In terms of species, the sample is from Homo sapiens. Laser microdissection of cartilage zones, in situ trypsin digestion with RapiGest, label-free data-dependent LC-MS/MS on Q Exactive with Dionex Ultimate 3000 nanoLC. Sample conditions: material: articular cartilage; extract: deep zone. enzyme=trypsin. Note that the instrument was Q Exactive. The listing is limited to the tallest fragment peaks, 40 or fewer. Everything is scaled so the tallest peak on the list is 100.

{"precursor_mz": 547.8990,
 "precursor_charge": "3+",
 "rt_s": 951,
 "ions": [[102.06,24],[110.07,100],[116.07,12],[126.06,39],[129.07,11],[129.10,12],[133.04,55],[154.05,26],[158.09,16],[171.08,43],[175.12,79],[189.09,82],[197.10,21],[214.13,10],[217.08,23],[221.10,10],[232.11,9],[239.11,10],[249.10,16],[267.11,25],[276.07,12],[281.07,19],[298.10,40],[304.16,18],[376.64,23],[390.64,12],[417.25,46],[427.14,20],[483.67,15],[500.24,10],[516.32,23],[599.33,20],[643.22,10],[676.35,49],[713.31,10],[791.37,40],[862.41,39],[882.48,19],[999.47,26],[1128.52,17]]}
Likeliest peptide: SEC(+57.02)HEHADC(+57.02)VLER, firm
Molecular formula: C64H100N22O25S2 | Error: +4.9 ppm | Bonds covered: 10 of 12 | Measured neutral mass: 1640.675 Da | Cleavage: one end was not made by the enzyme | Residues whose order the peaks leave open: S1-E2, C3-H4
Assignments: 175.12 y_1; 304.16 y_2; 417.25 y_3; 516.32 y_4; 676.35 y_5; 791.37 y_6; 862.41 y_7; 999.47 y_8; 500.24 y_8²⁺; 1128.52 y_9; 713.31 y_11²⁺; 217.08 b_2; 643.22 b_5; 390.64 b_6²⁺; 483.67 b_8²⁺; 158.09 y_1-NH3; 189.09 a_2; 239.11 int(HE-CO); 249.10 int(HE-H2O); 267.11 int(HE); 276.07 int(DC(+57.02)); 298.10 int(C(+57.02)H); 427.14 int(EC(+57.02)H); 102.06 immonium E; 110.07 immonium H; 133.04 immonium C(cam)